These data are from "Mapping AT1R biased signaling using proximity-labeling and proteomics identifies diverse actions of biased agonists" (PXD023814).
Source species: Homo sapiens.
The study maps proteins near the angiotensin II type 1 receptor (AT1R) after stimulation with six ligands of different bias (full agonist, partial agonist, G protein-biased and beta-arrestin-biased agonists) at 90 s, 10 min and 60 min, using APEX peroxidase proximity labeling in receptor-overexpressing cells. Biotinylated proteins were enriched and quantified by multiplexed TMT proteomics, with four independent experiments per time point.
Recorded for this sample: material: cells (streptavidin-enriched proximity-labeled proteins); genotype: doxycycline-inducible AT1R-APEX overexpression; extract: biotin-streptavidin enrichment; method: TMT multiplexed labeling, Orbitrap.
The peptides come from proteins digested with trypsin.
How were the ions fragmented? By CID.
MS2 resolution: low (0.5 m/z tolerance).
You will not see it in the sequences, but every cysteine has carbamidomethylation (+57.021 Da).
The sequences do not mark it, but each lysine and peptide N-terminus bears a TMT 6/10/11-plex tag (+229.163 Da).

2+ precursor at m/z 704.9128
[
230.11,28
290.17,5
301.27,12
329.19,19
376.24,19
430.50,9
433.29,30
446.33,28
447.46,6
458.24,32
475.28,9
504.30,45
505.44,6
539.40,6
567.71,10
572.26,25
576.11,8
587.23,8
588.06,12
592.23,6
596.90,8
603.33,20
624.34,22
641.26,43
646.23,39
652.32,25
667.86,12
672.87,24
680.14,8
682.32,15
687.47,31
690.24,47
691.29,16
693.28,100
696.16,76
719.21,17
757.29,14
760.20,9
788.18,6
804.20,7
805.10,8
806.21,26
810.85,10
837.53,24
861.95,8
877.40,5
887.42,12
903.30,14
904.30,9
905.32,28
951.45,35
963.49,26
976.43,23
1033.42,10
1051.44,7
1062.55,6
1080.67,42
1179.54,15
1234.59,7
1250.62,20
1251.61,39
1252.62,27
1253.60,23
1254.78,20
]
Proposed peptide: VENFSVAGK
Reliability: 0.99
Molecular formula: C58[13C]8H107N13[15N]2O18
Intensity explained: 44%
Bonds covered: 8 of 8
Protein: Stonin-1 (STON1, Q9Y6Q2)
Location: 335-343
Measured neutral mass: 1407.811 Da
Order not shown by the fragments: none
Identified fragments:
696.16,precursor-18(2+)
690.24,y5
504.30,y3
1080.67,y8
951.45,y7
458.24,b2
433.29,y2
905.32,b6
806.21,b5
572.26,b3
837.53,y6
976.43,b7
603.33,y4
329.19,b1
376.24,y1
719.21,b4
691.29,y5+i
887.42,b6-18
301.27,a1
1033.42,b8
1062.55,y8-18
505.44,y3+i
788.18,b5-18
877.40,a6